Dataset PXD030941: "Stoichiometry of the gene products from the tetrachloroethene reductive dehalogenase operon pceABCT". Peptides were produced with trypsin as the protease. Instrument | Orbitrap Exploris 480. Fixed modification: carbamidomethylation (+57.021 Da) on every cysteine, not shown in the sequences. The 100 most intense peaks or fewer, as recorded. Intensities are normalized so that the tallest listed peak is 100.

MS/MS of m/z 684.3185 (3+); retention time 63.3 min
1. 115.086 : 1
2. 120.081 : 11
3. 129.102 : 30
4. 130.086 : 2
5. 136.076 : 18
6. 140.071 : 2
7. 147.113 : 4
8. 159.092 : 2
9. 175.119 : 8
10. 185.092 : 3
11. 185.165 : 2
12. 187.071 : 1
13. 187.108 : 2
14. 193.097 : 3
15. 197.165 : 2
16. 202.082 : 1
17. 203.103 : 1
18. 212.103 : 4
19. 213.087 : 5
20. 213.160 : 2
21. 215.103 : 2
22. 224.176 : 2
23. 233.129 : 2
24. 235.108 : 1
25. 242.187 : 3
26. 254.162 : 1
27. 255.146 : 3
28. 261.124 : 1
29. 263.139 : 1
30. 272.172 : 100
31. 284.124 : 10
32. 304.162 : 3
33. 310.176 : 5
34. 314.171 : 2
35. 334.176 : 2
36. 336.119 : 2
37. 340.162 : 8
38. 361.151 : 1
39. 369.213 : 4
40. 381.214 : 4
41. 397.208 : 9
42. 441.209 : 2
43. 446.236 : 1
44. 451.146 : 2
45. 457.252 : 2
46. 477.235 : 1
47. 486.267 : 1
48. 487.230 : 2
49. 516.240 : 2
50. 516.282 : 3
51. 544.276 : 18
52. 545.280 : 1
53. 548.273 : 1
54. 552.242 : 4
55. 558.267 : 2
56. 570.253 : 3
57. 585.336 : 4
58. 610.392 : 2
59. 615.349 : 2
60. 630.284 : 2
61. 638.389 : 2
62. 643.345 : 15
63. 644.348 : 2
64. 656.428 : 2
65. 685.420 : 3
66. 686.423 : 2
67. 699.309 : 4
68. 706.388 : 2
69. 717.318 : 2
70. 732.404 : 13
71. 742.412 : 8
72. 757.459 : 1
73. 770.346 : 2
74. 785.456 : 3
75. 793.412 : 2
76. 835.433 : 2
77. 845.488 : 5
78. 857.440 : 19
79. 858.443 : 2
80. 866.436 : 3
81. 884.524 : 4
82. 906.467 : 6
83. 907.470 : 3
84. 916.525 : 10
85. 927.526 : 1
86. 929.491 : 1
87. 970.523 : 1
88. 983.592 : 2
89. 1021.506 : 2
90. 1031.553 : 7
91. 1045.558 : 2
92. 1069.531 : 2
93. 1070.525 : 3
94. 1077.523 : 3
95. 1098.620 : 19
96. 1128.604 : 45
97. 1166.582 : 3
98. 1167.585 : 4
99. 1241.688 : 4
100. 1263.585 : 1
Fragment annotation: 147.113 (y_1 +K), 310.176 (y_2 +Y), 381.214 (y_3 +A), 544.276 (y_4 +Y), 643.345 (y_5 +V), 742.412 (y_6 +V), 857.440 (y_7 +D), 1077.523 (y_9 +GY), 1263.585 (y_11 +AD), 570.253 (b_5), 717.318 (b_6 +F), 129.102 (y_1-H2O), 130.086 (y_1-NH3), 213.087 (b_2-H2O), 552.242 (b_5-H2O), 699.309 (b_6-H2O), 770.346 (b_7-H2O), 203.103 (a_2), 314.171 (int DVV), 334.176 (int VYA), 336.119 (int DGY), 340.162 (int PNQ), 441.209 (int TPNQ), 451.146 (int DGYD), 477.235 (int YDVV), 487.230 (int PNQF), 558.267 (int PNQFA), 120.081 (imm. F), 136.076 (imm. Y), 545.280 (y_4 isotope), 644.348 (y_5 isotope), 858.443 (y_7 isotope)
Sequence: ETPNQFAADGYDVVYAYK (confidence 0.99)
Chemical formula: C94H131N21O31
Calculated mass: 2049.9320 Da
Bond coverage: 11 of 17
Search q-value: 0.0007